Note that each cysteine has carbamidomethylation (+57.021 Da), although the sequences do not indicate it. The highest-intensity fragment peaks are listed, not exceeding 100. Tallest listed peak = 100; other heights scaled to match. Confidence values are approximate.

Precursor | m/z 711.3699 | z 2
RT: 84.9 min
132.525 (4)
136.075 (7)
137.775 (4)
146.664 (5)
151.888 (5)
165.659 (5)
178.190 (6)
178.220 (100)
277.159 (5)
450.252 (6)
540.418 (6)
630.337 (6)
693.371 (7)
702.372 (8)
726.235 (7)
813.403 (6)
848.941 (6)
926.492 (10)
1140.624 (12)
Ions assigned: y10-H2O++ 630.337; prec-H2O++ 702.372; y6 813.403; y7 926.492; y9 1140.624
First choice: SGHTLLAFWFSR
Match confidence: good, 90%
Modified residues: none | Formula: C68H96N18O16 | Share of listed intensity explained: 20% | Bonds covered: 3 of 11 | Protein match: Protein TANC2 (TANC2, Q9HCD6) | Measured neutral mass: 1420.725 Da | Order taken from the database: S1-H3, T4-L5, A7-R12

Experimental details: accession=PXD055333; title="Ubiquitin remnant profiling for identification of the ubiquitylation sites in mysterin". The material is from Homo sapiens. Sample conditions: strain: HEK293T; material: cells; genotype: mysterin RING finger and RZ finger mutant (H4014N/H4509A) overexpression; extract: K-ε-GG ubiquitin remnant peptide enrichment. The digest was prepared with trypsin. The mass spectrometer used was Orbitrap Fusion Lumos, with HCD as the fragmentation method.